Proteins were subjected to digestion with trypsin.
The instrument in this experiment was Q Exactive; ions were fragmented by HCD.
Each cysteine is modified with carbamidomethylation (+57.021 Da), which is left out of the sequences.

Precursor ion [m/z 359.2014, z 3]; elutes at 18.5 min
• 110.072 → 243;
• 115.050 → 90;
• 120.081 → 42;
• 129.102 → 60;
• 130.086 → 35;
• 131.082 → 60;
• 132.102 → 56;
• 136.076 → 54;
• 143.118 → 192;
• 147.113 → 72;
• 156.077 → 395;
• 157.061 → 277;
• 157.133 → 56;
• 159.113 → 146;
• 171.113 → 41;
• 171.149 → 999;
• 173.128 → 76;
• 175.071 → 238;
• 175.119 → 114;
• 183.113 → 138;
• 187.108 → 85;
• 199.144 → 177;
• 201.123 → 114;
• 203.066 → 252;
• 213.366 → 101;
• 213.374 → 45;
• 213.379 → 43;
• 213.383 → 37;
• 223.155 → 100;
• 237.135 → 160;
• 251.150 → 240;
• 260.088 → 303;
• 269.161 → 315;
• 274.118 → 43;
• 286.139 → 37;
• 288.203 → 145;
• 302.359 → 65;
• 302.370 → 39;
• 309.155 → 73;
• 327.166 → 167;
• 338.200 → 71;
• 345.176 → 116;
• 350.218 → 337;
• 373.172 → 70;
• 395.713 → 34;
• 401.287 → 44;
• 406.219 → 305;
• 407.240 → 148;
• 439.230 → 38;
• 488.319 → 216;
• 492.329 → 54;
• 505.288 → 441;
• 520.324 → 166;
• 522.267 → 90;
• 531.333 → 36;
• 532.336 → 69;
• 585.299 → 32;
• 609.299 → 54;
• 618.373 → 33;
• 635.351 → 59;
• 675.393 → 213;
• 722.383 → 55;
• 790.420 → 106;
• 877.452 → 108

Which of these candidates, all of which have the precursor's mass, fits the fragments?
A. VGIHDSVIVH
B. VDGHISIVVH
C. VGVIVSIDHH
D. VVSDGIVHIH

D, that is, VVSDGIVHIH. The counts of b and y ions that match are 4 for A, 4 for B, 1 for C and 12 for D.

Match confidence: confident, 99%
Peak assignments:
* 156.077 = y1 +H
* 269.161 = y2 +I
* 406.219 = y3 +H
* 505.288 = y4 +V
* 618.373 = y5 +I
* 675.393 = y6 +G
* 338.200 = y6++
* 790.420 = y7 +D
* 395.713 = y7++
* 877.452 = y8 +S
* 439.230 = y8++
* 199.144 = b2 +VV
* 251.150 = y2-H2O
* 171.149 = a2
* 260.088 = SDG internal
* 286.139 = DGI internal
* 350.218 = IVH internal
* 373.172 = SDGI internal
* 407.240 = GIVH internal
* 110.072 = imm(H)